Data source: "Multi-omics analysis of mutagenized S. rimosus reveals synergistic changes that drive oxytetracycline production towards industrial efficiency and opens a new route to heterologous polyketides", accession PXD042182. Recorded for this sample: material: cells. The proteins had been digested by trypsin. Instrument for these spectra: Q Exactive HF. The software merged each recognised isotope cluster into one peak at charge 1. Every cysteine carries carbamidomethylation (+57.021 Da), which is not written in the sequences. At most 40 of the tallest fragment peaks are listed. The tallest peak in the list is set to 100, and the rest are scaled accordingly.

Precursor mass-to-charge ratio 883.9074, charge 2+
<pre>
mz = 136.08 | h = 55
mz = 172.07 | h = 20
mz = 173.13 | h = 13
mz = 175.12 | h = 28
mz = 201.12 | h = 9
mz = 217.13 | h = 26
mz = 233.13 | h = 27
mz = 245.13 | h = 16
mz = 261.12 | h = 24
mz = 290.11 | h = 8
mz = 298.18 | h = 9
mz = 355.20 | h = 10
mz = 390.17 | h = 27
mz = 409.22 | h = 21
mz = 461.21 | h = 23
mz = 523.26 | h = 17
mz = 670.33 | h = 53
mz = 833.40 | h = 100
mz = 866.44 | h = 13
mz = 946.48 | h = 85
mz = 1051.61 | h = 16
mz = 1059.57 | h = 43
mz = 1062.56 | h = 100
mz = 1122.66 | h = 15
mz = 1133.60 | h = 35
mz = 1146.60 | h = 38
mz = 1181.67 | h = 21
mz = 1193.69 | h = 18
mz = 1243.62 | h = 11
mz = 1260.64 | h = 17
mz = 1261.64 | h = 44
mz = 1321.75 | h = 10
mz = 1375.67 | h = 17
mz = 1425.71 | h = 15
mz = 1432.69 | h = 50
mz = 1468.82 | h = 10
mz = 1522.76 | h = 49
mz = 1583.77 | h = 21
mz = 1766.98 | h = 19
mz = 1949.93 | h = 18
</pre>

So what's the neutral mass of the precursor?
Evaluating 2 × (m/z − 1.00728) gives 1765.800 Da.

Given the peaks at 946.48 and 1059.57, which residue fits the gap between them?
Gap 113.09: leucine or isoleucine (L/I), residue mass 113.08.

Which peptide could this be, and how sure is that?
1) GNYGDNSLLYFNSFR, very high

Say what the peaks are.
y1 = 175.12, y3 = 409.22, y4 = 523.26, y5 = 670.33, y6 = 833.40, y7 = 946.48, y8 = 1059.57, y9 = 1146.60, y10 = 1260.64, y11 = 1375.67, y12 = 1432.69, b2 = 172.07, y10-NH3 = 1243.62, SL-CO internal = 173.13, SL internal = 201.12, imm(Y) = 136.08

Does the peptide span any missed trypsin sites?
No.

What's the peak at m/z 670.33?
m/z 670.33 = y5; the last 5 residues (FNSFR), charge 1+.

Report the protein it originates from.
phospholipase C (plcN1, A0ABY3YUT3), residues 251 to 265.

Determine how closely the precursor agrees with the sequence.
Taking 883.9103 as the calculated m/z, the error equals -3.3 ppm.